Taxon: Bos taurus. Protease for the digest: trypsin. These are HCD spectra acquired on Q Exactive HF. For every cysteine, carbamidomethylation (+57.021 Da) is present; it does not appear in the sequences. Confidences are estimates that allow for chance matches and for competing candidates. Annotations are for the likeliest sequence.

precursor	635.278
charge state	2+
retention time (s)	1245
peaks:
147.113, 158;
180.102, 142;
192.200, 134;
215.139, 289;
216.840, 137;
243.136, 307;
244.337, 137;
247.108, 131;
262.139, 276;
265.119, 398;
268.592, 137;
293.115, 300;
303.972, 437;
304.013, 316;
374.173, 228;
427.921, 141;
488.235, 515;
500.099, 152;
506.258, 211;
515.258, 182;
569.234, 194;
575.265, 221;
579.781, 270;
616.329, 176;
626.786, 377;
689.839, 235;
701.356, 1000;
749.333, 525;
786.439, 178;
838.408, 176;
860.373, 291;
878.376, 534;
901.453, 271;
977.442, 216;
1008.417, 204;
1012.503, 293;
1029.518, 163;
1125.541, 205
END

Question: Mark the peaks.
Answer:
y1 +K 147.113
y2 +D 262.139
y5 +PSE 575.265
y7 +SS 749.333
y8 +E 878.376
y9 +V 977.442
b2 +EY 293.115
b9 1008.417
y8-H2O 860.373
b3-H2O 374.173
a2 265.119

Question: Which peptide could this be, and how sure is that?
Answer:
1) EYVESSPSEDK [0.98]